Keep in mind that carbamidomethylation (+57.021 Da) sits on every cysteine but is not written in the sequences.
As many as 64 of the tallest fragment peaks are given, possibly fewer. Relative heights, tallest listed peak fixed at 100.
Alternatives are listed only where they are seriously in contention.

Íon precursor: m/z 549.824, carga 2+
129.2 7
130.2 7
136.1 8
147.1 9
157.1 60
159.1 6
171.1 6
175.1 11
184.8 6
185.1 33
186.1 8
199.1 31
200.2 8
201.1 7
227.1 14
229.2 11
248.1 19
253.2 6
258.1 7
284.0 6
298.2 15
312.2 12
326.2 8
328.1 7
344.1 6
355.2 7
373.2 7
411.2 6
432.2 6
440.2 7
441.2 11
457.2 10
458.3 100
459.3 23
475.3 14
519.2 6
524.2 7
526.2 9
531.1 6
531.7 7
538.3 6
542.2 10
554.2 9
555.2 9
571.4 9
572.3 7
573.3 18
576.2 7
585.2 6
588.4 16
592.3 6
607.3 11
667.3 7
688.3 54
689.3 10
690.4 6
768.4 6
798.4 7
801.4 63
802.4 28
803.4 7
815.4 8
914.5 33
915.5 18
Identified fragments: 147.1: y1, 248.1: y2, 458.3: y4, 573.3: y5, 688.3: y6, 801.4: y7, 914.5: y8, 185.1: b2, 298.2: b3, 411.2: b4, 526.2: b5, 129.2: y1-18, 130.2: y1-17, 440.2: y4-18, 441.2: y4-17, 157.1: a2, 459.3: y4 iso1, 689.3: y6 iso1, 802.4: y7 iso1, 915.5: y8 iso1
Top candidate: ALLIDDPLTK (0.99)
Modified residues: none | Chemical formula: C50H87N11O16 | Calculated monoisotopic mass: 1097.6332 Da | Share of listed intensity explained: 59% | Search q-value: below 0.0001 | Observed mass: 1097.633 Da

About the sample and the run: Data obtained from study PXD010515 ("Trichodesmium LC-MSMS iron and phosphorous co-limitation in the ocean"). In terms of species, the sample is from Trichodesmium erythraeum IMS101. Recorded for this sample: strain: IMS101. For digestion, trypsin was used. The instrument used was Orbitrap Fusion. Fragment masses are of low resolution, good to about 0.5 m/z.